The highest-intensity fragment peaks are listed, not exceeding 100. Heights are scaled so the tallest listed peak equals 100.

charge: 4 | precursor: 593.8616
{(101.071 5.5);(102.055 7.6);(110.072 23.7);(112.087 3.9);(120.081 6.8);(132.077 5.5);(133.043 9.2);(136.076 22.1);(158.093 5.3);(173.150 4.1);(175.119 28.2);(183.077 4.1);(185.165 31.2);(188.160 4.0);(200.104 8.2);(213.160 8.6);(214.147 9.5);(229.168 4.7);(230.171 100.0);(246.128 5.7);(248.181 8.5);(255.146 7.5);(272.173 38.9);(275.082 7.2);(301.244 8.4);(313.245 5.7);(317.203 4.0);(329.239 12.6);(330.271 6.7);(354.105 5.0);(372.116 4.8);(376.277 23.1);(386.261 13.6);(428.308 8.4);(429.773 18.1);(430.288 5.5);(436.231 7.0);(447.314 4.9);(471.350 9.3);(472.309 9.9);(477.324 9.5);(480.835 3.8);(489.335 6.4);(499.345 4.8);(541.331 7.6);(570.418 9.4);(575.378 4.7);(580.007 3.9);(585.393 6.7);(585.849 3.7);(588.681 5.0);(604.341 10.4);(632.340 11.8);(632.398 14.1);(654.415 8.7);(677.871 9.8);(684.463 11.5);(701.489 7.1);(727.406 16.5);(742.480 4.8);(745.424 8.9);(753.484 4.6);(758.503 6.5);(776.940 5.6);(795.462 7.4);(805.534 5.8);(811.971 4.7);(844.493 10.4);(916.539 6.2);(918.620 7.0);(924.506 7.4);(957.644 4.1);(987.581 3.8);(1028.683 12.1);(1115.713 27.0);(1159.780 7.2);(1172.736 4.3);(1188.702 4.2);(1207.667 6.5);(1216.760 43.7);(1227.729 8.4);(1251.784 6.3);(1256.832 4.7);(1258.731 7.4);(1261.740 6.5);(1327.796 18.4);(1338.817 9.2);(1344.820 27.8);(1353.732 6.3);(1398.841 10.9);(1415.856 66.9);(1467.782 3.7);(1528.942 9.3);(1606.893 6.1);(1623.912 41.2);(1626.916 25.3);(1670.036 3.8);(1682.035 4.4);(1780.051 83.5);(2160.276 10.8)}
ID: VIK[TMT6plex]NC[Carbamidomethyl]IAQTSAVVK[TMT6plex]NLR
Assignment confidence: 99%
Modifications: a TMT 6/10/11-plex tag on K3, carbamidomethylation on C5 and a TMT 6/10/11-plex tag on K14 | Formula: C98[13C]8H188N28[15N]2O28S | Calculated mass: 2371.4139 Da | Mass error: +1.4 ppm | Share of listed intensity explained: 40% | Backbone bonds with an ion: 11 of 16 | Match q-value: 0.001 | Order not shown by the fragments: V1-I2, V12-L16
Fragment annotation: [(230.17, "tag ion"), (1415.86, "y11"), (1216.76, "y9"), (185.17, "a2"), (175.12, "y1"), (1344.82, "y10"), (1115.71, "y8"), (1327.80, "y10-NH3"), (1028.68, "y7"), (632.34, "int. K[TMT6plex]NC[Carbamidomethyl]"), (684.46, "b4"), (1398.84, "y11-NH3"), (2160.28, "y15"), (844.49, "b5"), (570.42, "b3"), (1528.94, "y12"), (133.04, "imm(C(cam))"), (745.42, "int. IK[TMT6plex]NC[Carbamidomethyl]"), (213.16, "b2"), (585.39, "int. IK[TMT6plex]N"), (101.07, "imm(Q)"), (158.09, "y1-NH3"), (742.48, "y4-NH3"), (957.64, "y6"), (112.09, "imm(R-NH3)")]

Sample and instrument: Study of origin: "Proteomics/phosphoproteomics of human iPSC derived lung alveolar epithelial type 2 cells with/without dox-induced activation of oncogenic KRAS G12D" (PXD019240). Sample from Homo sapiens. Experimental condition: strain: iPSC line with NKX2-1 GFP and SFTPC tdTomato reporters; material: iPSC-derived alveolar epithelial type 2 cells; genotype: doxycycline-inducible KRAS G12D in AAVS1; extract: whole proteome; tmt mix: doxycycline vs vehicle. Digestion: trypsin. What were the spectra measured on? Q Exactive HF-X. Processing: isotope clusters collapsed and converted to charge 1; other peaks left as measured.